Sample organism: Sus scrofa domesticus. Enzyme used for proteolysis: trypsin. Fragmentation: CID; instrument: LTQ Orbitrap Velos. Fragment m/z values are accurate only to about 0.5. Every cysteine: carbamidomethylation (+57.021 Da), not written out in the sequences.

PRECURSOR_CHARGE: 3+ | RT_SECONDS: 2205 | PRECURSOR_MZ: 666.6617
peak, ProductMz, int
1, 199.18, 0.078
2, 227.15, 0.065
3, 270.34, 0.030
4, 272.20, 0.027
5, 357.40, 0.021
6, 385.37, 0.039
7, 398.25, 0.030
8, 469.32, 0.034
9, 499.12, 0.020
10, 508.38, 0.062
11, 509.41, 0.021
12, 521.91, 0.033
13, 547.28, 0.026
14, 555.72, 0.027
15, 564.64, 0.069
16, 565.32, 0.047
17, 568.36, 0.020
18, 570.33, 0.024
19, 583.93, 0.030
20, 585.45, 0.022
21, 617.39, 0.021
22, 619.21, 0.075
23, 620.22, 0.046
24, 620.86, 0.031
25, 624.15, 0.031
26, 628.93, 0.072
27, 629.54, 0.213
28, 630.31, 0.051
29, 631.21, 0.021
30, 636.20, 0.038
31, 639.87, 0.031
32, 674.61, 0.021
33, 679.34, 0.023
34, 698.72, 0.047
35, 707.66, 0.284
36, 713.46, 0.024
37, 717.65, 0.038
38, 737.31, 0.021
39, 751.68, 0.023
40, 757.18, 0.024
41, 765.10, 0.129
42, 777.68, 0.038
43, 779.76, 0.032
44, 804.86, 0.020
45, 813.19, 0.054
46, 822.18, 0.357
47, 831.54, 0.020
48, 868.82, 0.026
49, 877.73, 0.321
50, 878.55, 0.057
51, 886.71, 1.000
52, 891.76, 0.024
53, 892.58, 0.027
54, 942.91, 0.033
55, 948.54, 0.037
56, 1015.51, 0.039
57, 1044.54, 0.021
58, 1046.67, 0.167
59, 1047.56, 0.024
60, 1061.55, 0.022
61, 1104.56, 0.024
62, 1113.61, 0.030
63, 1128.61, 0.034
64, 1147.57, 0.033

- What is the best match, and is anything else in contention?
  LIENDGVEIHTCTVQGGR [0.99]

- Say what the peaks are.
  199.18 a2, 227.15 b2, 272.20 y3-NH3, 508.38 y9++, 568.36 b5-NH3, 585.45 b5, 617.39 y6, 629.54 y11++, 707.66 y13++, 765.10 y14++, 822.18 y15++, 877.73 y16-H2O++, 886.71 y16++, 1015.51 y9, 1128.61 y10

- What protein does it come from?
  Defensin beta 136 (DEFB136, A0A8D0J6N0), residues 22 to 39.

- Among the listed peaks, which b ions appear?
  b2 and b5.

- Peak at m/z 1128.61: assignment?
  At m/z 1128.61 the ion is y10, which denotes the last 10 residues (IHTCTVQGGR), charge 1+.

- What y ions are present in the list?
  y6, y9, y10, y11, y13, y14, y15 and y16.